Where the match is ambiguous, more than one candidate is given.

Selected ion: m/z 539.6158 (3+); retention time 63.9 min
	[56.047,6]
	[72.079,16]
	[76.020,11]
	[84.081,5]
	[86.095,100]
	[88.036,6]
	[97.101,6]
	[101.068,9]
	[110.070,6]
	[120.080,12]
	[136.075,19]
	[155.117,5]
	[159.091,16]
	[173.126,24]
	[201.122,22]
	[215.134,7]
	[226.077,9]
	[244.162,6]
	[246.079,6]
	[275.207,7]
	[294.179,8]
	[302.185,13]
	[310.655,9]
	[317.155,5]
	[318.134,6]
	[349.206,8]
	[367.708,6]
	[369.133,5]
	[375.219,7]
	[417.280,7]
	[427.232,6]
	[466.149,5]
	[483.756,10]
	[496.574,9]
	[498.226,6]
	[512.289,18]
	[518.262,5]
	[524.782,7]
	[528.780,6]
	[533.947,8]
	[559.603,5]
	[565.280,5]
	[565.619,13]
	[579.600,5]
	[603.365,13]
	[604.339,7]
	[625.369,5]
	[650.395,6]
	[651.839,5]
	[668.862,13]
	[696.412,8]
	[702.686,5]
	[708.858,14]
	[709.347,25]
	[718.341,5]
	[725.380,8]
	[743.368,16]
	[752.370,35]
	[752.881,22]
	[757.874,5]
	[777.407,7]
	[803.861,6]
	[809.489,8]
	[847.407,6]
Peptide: LSDEAYEIALSHIR
P(correct): 90%
Formula: C71H113N19O24; Calculated monoisotopic mass: 1615.8206 Da; Cleavages seen: 6 of 13; From protein: ATP-dependent zinc metalloprotease FTSH 2 (L484_021363, W9RHR9); Residues the ladder does not order: D3-E7, S11-R14
Fragment ions: y(4) (512.289), y(5) (625.369), y(6) (696.412), y(7) (809.489), y(12)++ (708.858), y(13)++ (752.370), b(2) (201.122), y(13)-H2O++ (743.368), b(5)-H2O (498.226), a(2) (173.126), Imm-L/I (86.095), Imm-H (110.070), Imm-Y (136.075)

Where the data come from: Species sampled: Morus alba. Conditions of this sample: material: suspension culture cells; extract: total protein, phenol extraction, tryptic digest. Enzyme: trypsin. Instrument: 6550 iFunnel Q-TOF LC/MS (fragmentation by CID).